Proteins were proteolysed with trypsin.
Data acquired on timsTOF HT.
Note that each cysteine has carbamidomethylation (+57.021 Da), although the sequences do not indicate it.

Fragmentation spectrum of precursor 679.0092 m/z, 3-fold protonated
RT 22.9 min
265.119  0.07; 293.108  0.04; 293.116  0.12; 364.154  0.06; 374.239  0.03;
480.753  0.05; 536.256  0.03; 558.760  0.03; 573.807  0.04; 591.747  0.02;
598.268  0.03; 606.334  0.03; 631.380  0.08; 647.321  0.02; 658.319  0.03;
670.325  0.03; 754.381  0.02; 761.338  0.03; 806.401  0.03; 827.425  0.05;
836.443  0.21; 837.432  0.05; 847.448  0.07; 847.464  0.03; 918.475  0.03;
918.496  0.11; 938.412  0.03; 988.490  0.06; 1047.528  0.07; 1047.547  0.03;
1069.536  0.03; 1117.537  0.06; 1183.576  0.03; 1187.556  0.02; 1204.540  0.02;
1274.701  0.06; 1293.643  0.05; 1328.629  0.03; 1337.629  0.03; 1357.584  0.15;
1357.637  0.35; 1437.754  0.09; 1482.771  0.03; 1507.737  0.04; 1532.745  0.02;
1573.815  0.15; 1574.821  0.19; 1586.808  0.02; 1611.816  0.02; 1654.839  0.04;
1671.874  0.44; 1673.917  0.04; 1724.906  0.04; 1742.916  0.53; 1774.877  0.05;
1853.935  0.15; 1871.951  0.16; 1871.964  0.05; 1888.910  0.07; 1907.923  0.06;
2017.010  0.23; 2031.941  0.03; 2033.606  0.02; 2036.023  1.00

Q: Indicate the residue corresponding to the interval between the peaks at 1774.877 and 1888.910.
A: Subtraction gives 114.033, which matches the residue mass of asparagine (N) (114.043).

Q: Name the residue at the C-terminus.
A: It is lysine (K).

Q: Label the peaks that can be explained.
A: 374.239 is y3; 631.380 is y5; 847.448 is y7; 918.496 is y8; 1047.528 is y9; 573.807 is y10++; 1274.701 is y11; 1437.754 is y12; 1574.821 is y13; 1671.874 is y14; 836.443 is y14++; 1742.916 is y15; 1871.951 is y16; 293.116 is b2; 364.154 is b3; 598.268 is b5; 761.338 is b6; 988.490 is b8; 1117.537 is b9; 1532.745 is b13; 1774.877 is b15; 1888.910 is b16; 1654.839 is y14-NH3; 827.425 is y14-H2O++; 1724.906 is y15-H2O; 1853.935 is y16-H2O; 265.119 is a2

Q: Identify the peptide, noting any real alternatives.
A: YEAPHYKVEASEKEINK (prob. 99%)

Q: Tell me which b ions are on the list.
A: b2, b3, b5, b6, b8, b9, b13, b15 and b16.

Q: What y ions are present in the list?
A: y3, y5, y7, y8, y9, y10, y11, y12, y13, y14, y15 and y16.